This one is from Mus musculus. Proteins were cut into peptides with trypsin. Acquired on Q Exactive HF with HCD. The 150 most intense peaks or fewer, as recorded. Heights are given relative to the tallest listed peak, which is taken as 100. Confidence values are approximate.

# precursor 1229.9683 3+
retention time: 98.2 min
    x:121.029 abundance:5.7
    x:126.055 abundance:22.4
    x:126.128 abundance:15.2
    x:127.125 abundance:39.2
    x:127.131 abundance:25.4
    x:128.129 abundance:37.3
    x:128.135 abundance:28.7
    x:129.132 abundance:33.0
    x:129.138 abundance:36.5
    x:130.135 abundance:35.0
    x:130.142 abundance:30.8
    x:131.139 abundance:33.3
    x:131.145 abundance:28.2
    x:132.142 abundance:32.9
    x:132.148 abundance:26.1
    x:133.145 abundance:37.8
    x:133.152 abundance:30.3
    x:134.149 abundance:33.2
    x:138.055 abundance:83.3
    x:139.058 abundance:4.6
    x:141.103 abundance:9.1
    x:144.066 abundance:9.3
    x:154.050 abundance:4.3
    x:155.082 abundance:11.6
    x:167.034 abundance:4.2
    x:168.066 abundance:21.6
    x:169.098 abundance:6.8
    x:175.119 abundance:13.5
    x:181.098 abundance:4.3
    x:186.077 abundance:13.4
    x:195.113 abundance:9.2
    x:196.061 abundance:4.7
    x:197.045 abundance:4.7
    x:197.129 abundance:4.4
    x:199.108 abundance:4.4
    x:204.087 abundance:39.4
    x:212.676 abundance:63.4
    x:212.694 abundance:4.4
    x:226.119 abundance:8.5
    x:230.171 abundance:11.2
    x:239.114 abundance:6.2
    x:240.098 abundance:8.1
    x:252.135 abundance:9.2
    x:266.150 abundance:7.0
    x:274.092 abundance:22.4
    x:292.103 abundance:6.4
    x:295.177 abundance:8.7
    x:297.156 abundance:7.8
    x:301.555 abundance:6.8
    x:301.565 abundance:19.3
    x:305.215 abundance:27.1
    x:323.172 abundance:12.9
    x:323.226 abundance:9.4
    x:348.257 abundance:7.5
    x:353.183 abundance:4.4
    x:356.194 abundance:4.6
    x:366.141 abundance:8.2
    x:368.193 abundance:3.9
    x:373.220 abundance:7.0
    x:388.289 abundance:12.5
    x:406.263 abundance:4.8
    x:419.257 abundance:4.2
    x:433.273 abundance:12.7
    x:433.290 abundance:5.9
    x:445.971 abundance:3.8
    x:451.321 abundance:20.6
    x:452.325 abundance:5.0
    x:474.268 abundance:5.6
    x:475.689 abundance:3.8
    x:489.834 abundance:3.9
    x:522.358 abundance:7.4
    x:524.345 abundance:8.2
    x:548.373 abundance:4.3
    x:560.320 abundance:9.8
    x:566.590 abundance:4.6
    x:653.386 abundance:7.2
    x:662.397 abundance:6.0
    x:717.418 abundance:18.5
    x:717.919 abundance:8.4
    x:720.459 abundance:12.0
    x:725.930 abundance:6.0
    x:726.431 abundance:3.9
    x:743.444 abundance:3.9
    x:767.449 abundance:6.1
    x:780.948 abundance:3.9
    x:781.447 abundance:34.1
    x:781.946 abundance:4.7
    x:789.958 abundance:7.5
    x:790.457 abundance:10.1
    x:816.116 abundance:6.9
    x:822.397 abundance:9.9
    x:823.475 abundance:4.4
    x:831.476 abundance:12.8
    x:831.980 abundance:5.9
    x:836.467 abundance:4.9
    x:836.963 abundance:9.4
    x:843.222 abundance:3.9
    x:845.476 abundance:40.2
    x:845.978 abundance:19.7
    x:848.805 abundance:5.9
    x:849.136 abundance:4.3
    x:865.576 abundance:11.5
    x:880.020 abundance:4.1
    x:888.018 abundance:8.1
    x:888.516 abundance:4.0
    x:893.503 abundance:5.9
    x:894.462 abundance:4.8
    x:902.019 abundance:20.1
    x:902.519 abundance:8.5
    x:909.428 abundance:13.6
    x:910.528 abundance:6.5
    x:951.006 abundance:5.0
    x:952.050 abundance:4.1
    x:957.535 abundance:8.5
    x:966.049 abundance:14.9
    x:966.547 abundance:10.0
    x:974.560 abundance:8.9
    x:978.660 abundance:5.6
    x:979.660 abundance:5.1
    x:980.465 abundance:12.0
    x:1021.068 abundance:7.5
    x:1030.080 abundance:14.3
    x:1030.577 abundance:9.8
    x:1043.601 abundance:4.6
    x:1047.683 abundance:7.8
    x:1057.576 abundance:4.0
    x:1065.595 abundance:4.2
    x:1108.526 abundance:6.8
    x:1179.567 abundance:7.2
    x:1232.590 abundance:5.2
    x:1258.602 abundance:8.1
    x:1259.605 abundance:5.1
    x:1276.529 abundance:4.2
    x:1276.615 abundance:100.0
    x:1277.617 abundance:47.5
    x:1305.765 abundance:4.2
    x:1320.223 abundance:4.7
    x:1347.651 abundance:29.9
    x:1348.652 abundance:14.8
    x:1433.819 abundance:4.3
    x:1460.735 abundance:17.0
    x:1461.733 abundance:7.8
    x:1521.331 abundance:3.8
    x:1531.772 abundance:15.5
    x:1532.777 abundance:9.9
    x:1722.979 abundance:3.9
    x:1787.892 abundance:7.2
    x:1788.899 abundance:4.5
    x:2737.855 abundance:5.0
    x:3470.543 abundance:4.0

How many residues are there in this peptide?
28 residues.

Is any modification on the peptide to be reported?
Yes, it bears a TMTpro tag on the N-terminus, a TMTpro tag on K2 and phosphorylation on S4.

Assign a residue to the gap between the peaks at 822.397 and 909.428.
gap=87.031; residue=serine (S); residue mass=87.032

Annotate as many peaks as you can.
126.128 [reporter ion] | 127.125 [reporter ion] | 127.131 [reporter ion] | 128.129 [reporter ion] | 128.135 [reporter ion] | 129.132 [reporter ion] | 129.138 [reporter ion] | 130.135 [reporter ion] | 130.142 [reporter ion] | 131.139 [reporter ion] | 131.145 [reporter ion] | 132.142 [reporter ion] | 132.148 [reporter ion] | 133.145 [reporter ion] | 133.152 [reporter ion] | 134.149 [reporter ion] | 175.119 [y1] | 297.156 [internal PAQ] | 305.215 [cleaved tag] | 356.194 [y3-NH3] | 368.193 [internal APAQ] | 373.220 [y3] | 433.273 [b1] | 433.290 [b2++] | 474.268 [y4] | 489.834 [b3++] | 524.345 [b4-H3PO4++] | 653.386 [b6-H3PO4++] | 717.418 [b7-H3PO4++] | 717.919 [b7-H3PO4++ isotope] | 781.447 [b8-H3PO4++] | 781.946 [b8-H3PO4++ isotope] | 822.397 [y8] | 845.476 [b9-H3PO4++] | 845.978 [b9-H3PO4++ isotope] | 865.576 [b2] | 894.462 [b9++] | 902.019 [b10-H3PO4++] | 902.519 [b10-H3PO4++ isotope] | 909.428 [y9] | 951.006 [b10++] | 966.049 [b11-H3PO4++] | 966.547 [b11-H3PO4++ isotope] | 978.660 [b3] | 979.660 [b3 isotope] | 980.465 [y10] | 1030.080 [b12-H3PO4++] | 1030.577 [b12-H3PO4++ isotope] | 1047.683 [b4-H3PO4] | 1065.595 [b13-H3PO4++] | 1108.526 [y11] | 1179.567 [y12] | 1258.602 [y13-H2O] | 1259.605 [y13-H2O isotope] | 1276.615 [y13] | 1277.617 [y13 isotope] | 1305.765 [b6-H3PO4] | 1347.651 [y14] | 1348.652 [y14 isotope] | 1433.819 [b7-H3PO4] | 1460.735 [y15] | 1461.733 [y15 isotope] | 1531.772 [y16] | 1532.777 [y16 isotope]

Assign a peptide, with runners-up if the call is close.
#1 [+304.2071]-QK[+304.2071]IS[+79.9663]EEQQQLQQALAPAQASSSSSTPTR | 99%

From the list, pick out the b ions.
b1, b2, b3, b9 and b10.